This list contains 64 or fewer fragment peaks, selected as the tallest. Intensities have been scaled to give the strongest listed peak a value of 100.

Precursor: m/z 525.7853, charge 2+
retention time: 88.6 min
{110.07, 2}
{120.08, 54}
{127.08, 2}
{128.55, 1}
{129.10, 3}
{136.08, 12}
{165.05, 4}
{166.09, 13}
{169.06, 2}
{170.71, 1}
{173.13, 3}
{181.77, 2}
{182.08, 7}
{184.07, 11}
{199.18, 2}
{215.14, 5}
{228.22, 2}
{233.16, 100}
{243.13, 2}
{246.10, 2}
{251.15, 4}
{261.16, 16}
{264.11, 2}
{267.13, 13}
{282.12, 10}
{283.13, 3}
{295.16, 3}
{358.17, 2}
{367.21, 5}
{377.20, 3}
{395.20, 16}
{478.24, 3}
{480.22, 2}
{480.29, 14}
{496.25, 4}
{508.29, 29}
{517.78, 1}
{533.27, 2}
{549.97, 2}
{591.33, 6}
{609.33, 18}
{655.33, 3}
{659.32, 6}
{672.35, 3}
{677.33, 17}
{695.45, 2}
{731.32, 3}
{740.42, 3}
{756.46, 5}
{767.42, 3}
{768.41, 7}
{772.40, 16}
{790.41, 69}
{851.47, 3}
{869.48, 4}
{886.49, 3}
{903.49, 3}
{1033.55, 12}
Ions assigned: 110.07 H immonium | 120.08 F immonium | 136.08 Y immonium | 182.08 y1 | 215.14 int LT | 233.16 a2 | 251.15 int HL | 261.16 b2 | 264.11 int GSH-H2O | 282.12 int GSH | 283.13 y2 | 395.20 int LGSH | 533.27 y4 | 659.32 y6-H2O | 677.33 y6 | 772.40 y7-H2O | 790.41 y7 | 851.47 b8-H2O | 869.48 b8 | 903.49 y8
Candidate: FILGSHLTY, probability 0.99
Monoisotopic mass: 1049.5546 Da; Precursor mass error: +1.4 ppm; Matched intensity: 64%; Bonds covered: 6 of 8; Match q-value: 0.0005; From protein: Zinc finger protein 571 (ZNF571, Q7Z3V5); Taxon: Homo sapiens; Measured neutral mass: 1049.556 Da; Order taken from the database: G4-S5, H6-L7

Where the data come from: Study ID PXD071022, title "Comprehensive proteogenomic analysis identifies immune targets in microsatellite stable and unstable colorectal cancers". Taxon: Homo sapiens. Recorded for this sample: material: primary tumor tissue (colon); clinical group: gastrointestinal stromal tumor; extract: HLA class I peptides (W6/32 immunoprecipitation). No protease digestion was performed before the peptides were measured. Spectrometer: Orbitrap Ascend.